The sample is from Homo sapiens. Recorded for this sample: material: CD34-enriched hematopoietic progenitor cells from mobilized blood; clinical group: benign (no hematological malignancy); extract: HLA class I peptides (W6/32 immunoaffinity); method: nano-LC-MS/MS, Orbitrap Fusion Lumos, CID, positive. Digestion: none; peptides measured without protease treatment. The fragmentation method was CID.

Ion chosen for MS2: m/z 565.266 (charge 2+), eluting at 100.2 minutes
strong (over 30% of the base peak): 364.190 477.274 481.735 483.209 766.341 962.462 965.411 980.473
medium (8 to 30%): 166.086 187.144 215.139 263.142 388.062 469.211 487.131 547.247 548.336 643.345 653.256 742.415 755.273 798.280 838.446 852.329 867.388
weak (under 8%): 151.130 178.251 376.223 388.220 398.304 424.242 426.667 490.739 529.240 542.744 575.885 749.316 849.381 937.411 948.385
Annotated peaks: {"y2": 263.142, "y3": 364.190, "y4": 477.274, "b5": 653.256, "b6": 766.341, "b7": 867.388, "b8": 980.473, "b6-NH3": 749.316, "b7-H2O": 849.381, "b8-H2O": 962.462, "int. LT-CO": 187.144, "int. LT": 215.139}
Sequence: NFEDFLTIM [secure]
Mods: none
Chemical formula: C52H76N10O16S
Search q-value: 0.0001
Neutral mass: 1128.517 Da
Order not fixed by the main ion series: N1-F5